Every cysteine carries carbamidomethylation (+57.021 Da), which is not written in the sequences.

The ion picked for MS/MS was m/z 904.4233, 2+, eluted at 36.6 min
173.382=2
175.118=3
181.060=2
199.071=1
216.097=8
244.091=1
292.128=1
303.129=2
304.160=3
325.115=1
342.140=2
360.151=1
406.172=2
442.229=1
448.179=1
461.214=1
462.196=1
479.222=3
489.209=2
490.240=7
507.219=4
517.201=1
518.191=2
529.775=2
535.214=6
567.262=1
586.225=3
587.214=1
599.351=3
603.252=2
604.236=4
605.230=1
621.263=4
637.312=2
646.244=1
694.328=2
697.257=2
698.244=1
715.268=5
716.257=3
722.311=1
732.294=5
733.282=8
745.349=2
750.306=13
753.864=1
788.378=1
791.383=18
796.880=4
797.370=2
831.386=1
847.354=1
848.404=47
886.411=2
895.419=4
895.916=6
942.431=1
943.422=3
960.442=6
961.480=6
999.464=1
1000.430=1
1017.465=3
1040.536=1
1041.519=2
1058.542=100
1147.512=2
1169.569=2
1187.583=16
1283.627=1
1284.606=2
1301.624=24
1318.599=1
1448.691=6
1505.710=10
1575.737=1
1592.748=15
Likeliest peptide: SQSGFNEPIGPGFWER
Confidence: 99%
Precursor error: -0.3 ppm; Share of listed intensity explained: 88%; From protein: Cytochrome bc1 complex Rieske iron-sulfur subunit (aioB, A0A0D8FXA0); Organism: Ferrimicrobium acidiphilum; Observed mass: 1806.832 Da
Identified fragments:
  175.118 y1 +R
  304.160 y2 +E
  490.240 y3 +W
  637.312 y4 +F
  694.328 y5 +G
  791.383 y6 +P
  848.404 y7 +G
  961.480 y8 +I
  1058.542 y9 +P
  529.775 y9++
  1187.583 y10 +E
  1301.624 y11 +N
  1448.691 y12 +F
  1505.710 y13 +G
  1592.748 y14 +S
  796.880 y14++
  216.097 b2 +SQ
  303.129 b3 +S
  360.151 b4 +G
  507.219 b5 +F
  621.263 b6 +N
  750.306 b7 +E
  847.354 b8 +P
  960.442 b9 +I
  1017.465 b10 +G
  1318.599 b13 +PGF
  831.386 y7-NH3
  1040.536 y9-H2O
  1041.519 y9-NH3
  1169.569 y10-H2O
  1283.627 y11-H2O
  1284.606 y11-NH3
  1575.737 y14-NH3
  199.071 b2-NH3
  342.140 b4-H2O
  489.209 b5-H2O
  603.252 b6-H2O
  604.236 b6-NH3
  732.294 b7-H2O
  733.282 b7-NH3
  942.431 b9-H2O
  943.422 b9-NH3
  999.464 b10-H2O
  1000.430 b10-NH3
  479.222 a5
  722.311 a7
  895.419 parent-H2O++
  895.916 parent-NH3++
  244.091 internal-NE
  292.128 internal-SGF
  406.172 internal-SGFN
  448.179 internal-GFNE

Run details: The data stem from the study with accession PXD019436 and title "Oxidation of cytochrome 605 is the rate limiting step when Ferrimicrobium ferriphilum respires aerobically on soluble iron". This sample is of Ferrimicrobium acidiphilum DSM 19497 origin. Enzymatic digestion was performed using trypsin. The instrument was Orbitrap Fusion, and the fragmentation method was HCD.